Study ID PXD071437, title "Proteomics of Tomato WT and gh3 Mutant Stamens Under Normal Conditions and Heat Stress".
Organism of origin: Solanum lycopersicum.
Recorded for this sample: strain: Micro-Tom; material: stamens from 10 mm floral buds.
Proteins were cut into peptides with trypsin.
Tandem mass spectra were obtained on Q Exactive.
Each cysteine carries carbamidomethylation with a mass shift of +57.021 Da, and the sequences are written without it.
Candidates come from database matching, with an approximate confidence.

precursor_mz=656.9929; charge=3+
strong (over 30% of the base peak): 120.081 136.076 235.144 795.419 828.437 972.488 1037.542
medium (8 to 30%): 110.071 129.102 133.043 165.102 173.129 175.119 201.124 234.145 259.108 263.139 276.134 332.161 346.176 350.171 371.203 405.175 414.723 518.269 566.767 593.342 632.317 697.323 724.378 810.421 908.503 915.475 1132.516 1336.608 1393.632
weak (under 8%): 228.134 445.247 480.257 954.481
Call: VYSLIGGFCGSPVNFHSK
Estimated confidence: 99%
Modified residues: only the fixed ones | Chemical formula: C90H133N23O25S | Calculated monoisotopic mass: 1967.9564 Da | Error: +0.3 ppm | Share of listed intensity explained: 71% | Bond coverage: 12 of 17 | From protein: Peptidase M1 alanyl aminopeptidase C-terminal domain-containing protein (A0A3Q7HW79) | Taxon: Solanum lycopersicum
Fragment annotation: 136.076 imm Y, 120.081 imm F, 235.144 a2, 828.437 y7, 972.488 y9, 263.139 b2, 201.124 internal SL, 632.317 y5, 371.203 y3, 1132.516 y10, 1393.632 y13, 332.161 b3-H2O, 350.171 b3, 133.043 imm C(cam), 173.129 internal SL-CO, 129.102 y1-H2O, 234.145 y2, 414.723 y7^2+, 566.767 y10^2+, 110.071 imm H, 518.269 y4, 915.475 y8, 697.323 y13^2+, 810.421 y7-H2O, 1336.608 y12, 445.247 b4-H2O, 954.481 y9-H2O, 228.134 internal IGG
Further peaks fit a co-eluting peptide: FQELAMLYAAR, 2+, precursor 656.84. Ions: 175.119 y1, 276.134 b2, 405.175 b3, 480.257 y4, 593.342 y5, 724.378 y6, 795.419 y7, 908.503 y8, 1037.542 y9